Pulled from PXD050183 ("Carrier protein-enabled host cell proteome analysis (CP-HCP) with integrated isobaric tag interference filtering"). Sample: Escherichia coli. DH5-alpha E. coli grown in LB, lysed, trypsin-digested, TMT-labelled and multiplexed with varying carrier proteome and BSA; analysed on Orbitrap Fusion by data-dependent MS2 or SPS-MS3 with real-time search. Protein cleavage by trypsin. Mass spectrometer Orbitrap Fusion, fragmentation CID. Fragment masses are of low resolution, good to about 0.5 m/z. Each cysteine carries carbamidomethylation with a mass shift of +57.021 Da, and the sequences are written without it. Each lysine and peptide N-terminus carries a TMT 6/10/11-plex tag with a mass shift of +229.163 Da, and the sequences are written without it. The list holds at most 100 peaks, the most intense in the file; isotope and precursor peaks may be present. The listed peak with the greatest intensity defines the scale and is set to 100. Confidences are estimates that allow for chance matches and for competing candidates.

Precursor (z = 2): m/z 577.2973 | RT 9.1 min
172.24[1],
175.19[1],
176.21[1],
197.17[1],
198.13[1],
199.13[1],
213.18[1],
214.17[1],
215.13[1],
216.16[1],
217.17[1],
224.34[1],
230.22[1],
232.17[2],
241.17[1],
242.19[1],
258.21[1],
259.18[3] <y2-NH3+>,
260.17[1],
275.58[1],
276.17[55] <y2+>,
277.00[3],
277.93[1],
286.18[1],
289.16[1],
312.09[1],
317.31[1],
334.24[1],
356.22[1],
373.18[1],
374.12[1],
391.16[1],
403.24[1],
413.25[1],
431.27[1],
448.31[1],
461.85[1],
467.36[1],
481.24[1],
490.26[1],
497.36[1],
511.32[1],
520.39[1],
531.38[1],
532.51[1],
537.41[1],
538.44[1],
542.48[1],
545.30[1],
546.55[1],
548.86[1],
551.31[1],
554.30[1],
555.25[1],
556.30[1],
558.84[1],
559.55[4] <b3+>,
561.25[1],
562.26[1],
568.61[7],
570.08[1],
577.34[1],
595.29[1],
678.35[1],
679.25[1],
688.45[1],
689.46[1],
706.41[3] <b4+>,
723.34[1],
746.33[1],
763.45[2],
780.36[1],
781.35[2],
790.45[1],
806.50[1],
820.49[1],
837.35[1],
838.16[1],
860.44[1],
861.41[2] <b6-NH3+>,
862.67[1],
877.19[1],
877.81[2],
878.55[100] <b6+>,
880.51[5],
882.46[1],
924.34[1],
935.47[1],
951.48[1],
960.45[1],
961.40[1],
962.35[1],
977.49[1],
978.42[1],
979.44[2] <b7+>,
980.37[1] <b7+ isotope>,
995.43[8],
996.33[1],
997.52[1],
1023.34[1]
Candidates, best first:
1) SNQFGDTR | high, 99%
Mods: only the fixed ones | Molecular formula: C45[13C]4H77N14[15N]O17 | Error: +6.4 ppm | Intensity explained: 71% | Bond coverage: 4 of 7 | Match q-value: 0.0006 | Protein: Protein ElaB (elaB, P0AEH7) | Location: 2-9 | Observed mass: 1152.580 Da